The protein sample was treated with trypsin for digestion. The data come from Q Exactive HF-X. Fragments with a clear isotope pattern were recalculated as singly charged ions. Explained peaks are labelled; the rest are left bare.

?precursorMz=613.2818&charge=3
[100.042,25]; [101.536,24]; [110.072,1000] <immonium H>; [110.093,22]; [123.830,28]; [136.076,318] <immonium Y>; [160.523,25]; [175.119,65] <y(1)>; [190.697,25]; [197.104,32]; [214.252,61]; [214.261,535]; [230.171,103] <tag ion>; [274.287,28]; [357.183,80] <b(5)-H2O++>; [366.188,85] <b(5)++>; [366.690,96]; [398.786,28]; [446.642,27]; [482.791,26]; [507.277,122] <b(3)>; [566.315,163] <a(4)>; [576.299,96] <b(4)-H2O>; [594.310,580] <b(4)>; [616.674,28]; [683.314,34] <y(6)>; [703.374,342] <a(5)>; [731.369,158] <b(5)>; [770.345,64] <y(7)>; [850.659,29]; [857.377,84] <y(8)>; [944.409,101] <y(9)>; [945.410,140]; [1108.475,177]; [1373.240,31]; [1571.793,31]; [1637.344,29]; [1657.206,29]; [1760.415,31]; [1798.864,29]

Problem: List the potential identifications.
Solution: [TMT6plex]-YGGSHYSSSGYSNSR
Reliability: 0.99

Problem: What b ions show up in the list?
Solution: b3, b4 and b5.

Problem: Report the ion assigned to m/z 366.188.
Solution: At m/z 366.188: b(5)++, corresponding to the first 5 residues (YGGSH), charge 2+.

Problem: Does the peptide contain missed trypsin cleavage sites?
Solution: No, none.